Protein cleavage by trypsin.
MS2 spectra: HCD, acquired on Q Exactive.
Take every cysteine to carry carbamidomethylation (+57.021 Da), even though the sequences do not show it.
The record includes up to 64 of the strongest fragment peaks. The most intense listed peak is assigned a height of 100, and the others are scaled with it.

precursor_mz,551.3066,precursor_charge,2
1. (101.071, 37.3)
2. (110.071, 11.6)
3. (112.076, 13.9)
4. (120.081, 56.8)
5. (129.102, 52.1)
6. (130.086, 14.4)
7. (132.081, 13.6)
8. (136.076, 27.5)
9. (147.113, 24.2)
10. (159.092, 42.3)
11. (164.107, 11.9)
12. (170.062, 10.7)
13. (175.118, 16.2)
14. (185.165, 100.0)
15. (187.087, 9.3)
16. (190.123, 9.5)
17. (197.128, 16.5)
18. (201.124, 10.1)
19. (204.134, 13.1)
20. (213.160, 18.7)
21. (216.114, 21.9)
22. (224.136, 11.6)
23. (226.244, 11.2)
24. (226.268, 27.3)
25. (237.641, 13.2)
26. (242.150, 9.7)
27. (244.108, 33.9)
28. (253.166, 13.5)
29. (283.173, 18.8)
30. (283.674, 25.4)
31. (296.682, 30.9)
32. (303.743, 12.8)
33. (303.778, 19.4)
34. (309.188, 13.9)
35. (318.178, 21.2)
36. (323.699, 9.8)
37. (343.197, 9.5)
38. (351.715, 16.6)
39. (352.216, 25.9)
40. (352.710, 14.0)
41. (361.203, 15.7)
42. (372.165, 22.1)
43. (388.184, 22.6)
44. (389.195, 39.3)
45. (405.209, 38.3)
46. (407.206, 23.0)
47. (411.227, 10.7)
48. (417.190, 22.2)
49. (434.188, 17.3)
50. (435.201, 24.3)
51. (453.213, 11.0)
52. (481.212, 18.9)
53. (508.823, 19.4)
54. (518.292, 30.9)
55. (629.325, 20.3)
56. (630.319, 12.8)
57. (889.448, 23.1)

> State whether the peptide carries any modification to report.
The answer is no.

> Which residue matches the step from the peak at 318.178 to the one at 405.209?
Between the peaks lies a gap of 87.031, matching serine (S), for which the residue mass is 87.032.

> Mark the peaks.
147.113 is y1 +K | 204.134 is y2 +G | 318.178 is y3 +N | 405.209 is y4 +S | 518.292 is y5 +L | 889.448 is y8 +GWQ | 213.160 is b2 +VL | 129.102 is y1-H2O | 130.086 is y1-NH3 | 388.184 is y4-NH3 | 629.325 is y6-NH3 | 185.165 is a2 | 372.165 is int GWQ | 101.071 is imm(Q) | 159.092 is imm(W)

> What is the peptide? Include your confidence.
1. VLGWQLSNGK (confident, 99%)